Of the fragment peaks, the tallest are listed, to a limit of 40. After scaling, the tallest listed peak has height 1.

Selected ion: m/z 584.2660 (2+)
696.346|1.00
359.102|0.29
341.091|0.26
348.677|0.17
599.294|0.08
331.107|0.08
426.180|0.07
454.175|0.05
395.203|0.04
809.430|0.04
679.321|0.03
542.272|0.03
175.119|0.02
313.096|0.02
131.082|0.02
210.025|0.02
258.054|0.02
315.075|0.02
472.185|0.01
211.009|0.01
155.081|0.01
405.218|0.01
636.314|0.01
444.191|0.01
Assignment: C(pyrocam)GGTLPGFGYR (moderate)
Measured neutral mass: 1166.517 Da
Interpreted peaks:
m/z 696.346: y(6)
m/z 359.102: b(4)
m/z 341.091: b(4)-18
m/z 348.677: y(6)^2
m/z 599.294: y(5)
m/z 331.107: a(4)
m/z 454.175: b(5)-18
m/z 395.203: y(3)
m/z 809.430: y(7)
m/z 679.321: y(6)-17
m/z 542.272: y(4)
m/z 175.119: y(1)
m/z 258.054: b(3)
m/z 472.185: b(5)
m/z 155.081: int(PG)
m/z 405.218: y(7)^2
m/z 444.191: a(5)

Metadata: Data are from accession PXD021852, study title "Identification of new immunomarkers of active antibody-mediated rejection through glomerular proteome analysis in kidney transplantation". The sample was sourced from Homo sapiens. Conditions of this sample: material: laser-microdissected glomeruli from FFPE kidney allograft biopsy. The protease here was trypsin. The mass spectrometer was Orbitrap Fusion Lumos.